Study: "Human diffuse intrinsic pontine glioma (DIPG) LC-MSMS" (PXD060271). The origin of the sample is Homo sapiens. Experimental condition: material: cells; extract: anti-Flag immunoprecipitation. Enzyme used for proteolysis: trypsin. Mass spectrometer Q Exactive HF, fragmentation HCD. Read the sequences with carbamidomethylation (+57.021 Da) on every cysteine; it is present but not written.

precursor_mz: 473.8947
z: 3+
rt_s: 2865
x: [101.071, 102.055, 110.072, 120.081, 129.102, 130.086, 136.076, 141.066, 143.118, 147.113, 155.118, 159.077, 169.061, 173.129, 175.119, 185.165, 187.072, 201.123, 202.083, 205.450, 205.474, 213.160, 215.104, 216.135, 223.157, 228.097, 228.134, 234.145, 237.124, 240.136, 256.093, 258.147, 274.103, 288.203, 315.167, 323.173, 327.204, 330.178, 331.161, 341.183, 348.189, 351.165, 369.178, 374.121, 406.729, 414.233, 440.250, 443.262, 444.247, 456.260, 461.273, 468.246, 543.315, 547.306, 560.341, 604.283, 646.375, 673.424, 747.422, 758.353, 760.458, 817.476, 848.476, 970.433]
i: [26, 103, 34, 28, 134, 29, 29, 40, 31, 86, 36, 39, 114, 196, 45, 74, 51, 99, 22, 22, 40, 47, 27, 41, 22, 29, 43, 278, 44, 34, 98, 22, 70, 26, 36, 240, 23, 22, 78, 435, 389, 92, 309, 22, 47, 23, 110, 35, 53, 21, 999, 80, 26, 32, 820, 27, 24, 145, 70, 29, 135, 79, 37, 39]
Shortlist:
  TYGKPDGPGDAWR [probable, 90%]
PTMs: none; Molecular formula: C63H90N18O20; Calculated mass: 1418.6579 Da; Intensity explained: 5%; Cleavages seen: 5 of 12; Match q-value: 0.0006; Source protein: Kinesin-like protein KIF1C (KIF1C, O43896); Position in protein: 785-797; Order not shown by the fragments: T1-K4, P5-D6, G9-W12
Peak labels:
ion	m/z
y(6)++	351.165
y(1)+	175.119
a(2)+	237.124
y(9)+	970.433
imm. Y	136.076
y(7)+	758.353
y(5)+	604.283